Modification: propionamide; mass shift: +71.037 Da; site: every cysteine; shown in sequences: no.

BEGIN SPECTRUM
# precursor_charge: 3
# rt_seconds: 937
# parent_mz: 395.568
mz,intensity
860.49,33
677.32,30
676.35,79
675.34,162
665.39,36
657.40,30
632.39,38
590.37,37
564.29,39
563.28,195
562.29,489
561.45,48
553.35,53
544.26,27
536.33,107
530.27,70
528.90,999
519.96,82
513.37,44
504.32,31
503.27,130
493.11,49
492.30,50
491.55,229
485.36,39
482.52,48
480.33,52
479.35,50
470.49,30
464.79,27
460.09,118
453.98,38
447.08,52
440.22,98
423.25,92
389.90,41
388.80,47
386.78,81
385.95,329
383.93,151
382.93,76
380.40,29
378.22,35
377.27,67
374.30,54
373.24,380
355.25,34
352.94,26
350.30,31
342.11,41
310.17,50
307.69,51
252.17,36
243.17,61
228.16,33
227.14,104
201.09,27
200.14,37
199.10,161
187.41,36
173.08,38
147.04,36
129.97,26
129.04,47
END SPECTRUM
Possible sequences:
#1 KPVDIEEVKK (confidence 0.99)
Modifications: none
Molecular formula: C53H93N13O17
Backbone bonds with an ion: 7 of 9
Measured neutral mass: 1183.682 Da
Order taken from the database: E7-K9
Annotated peaks: 147.04 = y1 | 373.24 = y6++ | 423.25 = b4-NH3 | 440.22 = b4 | 480.33 = y8++ | 503.27 = y4 | 504.32 = y4 13C | 519.96 = b9++ or y9-H2O++ | 528.90 = y9++ | 536.33 = b5-NH3 | 553.35 = b5 | 632.39 = y5 | 860.49 = y7

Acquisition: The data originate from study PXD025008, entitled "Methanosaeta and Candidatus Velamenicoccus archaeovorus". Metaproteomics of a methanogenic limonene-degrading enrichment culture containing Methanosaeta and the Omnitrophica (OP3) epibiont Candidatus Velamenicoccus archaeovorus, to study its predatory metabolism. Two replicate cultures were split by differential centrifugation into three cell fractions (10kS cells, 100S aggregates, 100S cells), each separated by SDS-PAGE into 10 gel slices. Experimental condition: run type: fraction series; organism: Methanosaeta and Candidatus Velamenicoccus archaeovorus (enrichment culture); material: cells; medium: methanogenic medium with limonene as carbon source; fraction: gel slice 10. Proteolysis: trypsin. These are CID spectra acquired on LTQ Orbitrap Velos. Fragment m/z values are accurate only to about 0.5.